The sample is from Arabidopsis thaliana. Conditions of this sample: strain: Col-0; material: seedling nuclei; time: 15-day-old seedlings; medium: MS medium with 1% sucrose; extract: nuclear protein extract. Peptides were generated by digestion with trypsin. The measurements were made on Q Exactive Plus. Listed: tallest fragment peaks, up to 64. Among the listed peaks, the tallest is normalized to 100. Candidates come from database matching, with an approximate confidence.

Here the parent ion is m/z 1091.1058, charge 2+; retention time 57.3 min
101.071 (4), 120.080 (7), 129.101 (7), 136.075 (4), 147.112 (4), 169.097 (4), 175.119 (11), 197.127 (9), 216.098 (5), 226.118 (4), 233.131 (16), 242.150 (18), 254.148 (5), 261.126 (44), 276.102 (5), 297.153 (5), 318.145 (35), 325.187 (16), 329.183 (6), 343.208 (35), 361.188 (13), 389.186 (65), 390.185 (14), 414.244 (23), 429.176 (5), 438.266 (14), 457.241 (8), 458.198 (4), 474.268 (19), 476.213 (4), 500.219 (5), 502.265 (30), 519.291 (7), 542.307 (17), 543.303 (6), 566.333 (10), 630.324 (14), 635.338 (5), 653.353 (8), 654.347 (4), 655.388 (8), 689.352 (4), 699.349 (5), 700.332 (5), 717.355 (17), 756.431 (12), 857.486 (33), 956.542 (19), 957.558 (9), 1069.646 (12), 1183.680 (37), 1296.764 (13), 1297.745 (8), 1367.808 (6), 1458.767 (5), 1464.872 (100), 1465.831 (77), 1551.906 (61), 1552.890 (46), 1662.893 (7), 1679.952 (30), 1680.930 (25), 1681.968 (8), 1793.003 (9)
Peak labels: 175.119: y1 +R, 343.208: y3 +PA, 414.244: y4 +A, 542.307: y5 +Q, 655.388: y6 +L, 756.431: y7 +T, 857.486: y8 +T, 956.542: y9 +V, 1069.646: y10 +L, 1183.680: y11 +N, 1296.764: y12 +I, 1367.808: y13 +A, 1464.872: y14 +P, 1551.906: y15 +S, 1679.952: y16 +Q, 1793.003: y17 +L, 261.126: b2 +M[Oxidation]L, 318.145: b3 +G, 389.186: b4 +A, 502.265: b5 +L, 630.324: b6 +Q, 717.355: b7 +S, 1662.893: y16-NH3, 197.127: b2-CH4SO, 254.148: b3-CH4SO, 325.187: b4-CH4SO, 566.333: b6-CH4SO, 699.349: b7-H2O, 700.332: b7-NH3, 233.131: a2, 361.188: a4, 169.097: internal PA, 216.098: internal QS, 242.150: internal LQ, 329.183: internal LQS, 101.071: immonium Q
Best match: M[Oxidation]LGALQSPAINLVTTLQAPAR
Confidence: 99%
PTMs: oxidation on M1
Chemical formula: C95H165N27O29S
Calculated mass: 2180.1987 Da
Mass error: -0.8 ppm
Explained intensity: 70%